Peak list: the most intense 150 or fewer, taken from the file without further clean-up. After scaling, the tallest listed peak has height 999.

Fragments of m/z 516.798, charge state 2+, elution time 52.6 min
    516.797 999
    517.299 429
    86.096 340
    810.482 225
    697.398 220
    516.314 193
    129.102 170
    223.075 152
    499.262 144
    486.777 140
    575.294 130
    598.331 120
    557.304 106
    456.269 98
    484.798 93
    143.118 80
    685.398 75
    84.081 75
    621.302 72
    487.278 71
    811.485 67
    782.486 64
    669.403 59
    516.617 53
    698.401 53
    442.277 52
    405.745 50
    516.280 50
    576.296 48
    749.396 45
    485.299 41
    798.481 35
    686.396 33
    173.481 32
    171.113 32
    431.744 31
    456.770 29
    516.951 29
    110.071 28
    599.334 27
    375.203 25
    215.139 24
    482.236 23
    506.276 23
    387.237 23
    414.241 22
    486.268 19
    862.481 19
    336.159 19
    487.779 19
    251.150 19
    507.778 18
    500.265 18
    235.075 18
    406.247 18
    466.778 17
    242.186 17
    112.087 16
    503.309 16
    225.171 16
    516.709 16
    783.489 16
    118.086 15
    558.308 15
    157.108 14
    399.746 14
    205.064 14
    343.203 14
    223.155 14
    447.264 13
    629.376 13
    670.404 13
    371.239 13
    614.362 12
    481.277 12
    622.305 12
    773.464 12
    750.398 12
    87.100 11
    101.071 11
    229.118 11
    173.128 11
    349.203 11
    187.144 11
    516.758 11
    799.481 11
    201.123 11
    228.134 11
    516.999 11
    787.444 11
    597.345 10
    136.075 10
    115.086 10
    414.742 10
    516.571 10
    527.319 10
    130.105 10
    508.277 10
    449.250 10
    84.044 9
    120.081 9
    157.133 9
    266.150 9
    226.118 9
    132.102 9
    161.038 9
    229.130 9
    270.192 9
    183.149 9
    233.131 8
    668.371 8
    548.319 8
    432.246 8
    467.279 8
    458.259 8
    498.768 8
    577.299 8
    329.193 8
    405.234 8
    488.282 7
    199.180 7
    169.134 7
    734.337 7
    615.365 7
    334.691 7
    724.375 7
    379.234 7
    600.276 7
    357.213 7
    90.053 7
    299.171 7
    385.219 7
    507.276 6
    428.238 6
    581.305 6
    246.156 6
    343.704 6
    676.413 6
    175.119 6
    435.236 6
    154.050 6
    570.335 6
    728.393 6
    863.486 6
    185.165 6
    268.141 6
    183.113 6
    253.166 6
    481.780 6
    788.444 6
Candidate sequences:
#1 GLLKDLM[+15.9949]RA (confidence 98%)
PTMs: oxidation on M7
Monoisotopic mass: 1031.5798 Da
Matched intensity: 46%
Bonds covered: 5 of 8
Protein match: Probable ATP-dependent RNA helicase DDX46 (DDX46, Q7L014)
Position in protein: 634-642
Organism: Homo sapiens
Neutral mass: 1031.581 Da
Matched peaks: 84.08 -> immonium K-NH3 | 86.10 -> immonium L/I | 87.10 -> immonium L/I 13C | 112.09 -> immonium R-NH3 | 143.12 -> a2 | 171.11 -> b2 | 229.13 -> y2-NH3 | 246.16 -> y2 | 329.19 -> y3-CH4SO | 343.20 -> y6-CH4SO 2+ | 343.70 -> y6-CH4SO 2+ 13C | 375.20 -> y6 2+ | 385.22 -> b7-H2O 2+ | 399.75 -> y7-CH4SO 2+ | 431.74 -> y7 2+ | 432.25 -> y7 2+ 13C | 442.28 -> y4-CH4SO | 484.80 -> prec-CH4SO 2+ | 485.30 -> prec-CH4SO 2+ 13C | 506.28 -> y4 | 507.28 -> y4 13C | 516.80 -> prec 2+ | 517.30 -> prec 2+ 13C | 527.32 -> b5 | 557.30 -> y5-CH4SO | 558.31 -> y5-CH4SO 13C | 621.30 -> y5 | 622.31 -> y5 13C | 685.40 -> y6-CH4SO | 686.40 -> y6-CH4SO 13C | 749.40 -> y6 | 750.40 -> y6 13C | 787.44 -> b7 | 788.44 -> b7 13C | 798.48 -> y7-CH4SO | 799.48 -> y7-CH4SO 13C | 862.48 -> y7 | 863.49 -> y7 13C

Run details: The sample derives from Homo sapiens. Conditions of this sample: run type: fraction series; strain: SK-N-MC expressing HLA-A*02:01; material: cells; health: Ewing sarcoma; treatment: interferon gamma; dose: 100 IU/mL; time: 24 h; extract: HLA class I peptides (bb7.2 immunoprecipitation); fraction: 10. No protease was used to prepare these peptides. Note that the data were acquired on Orbitrap Fusion with HCD fragmentation.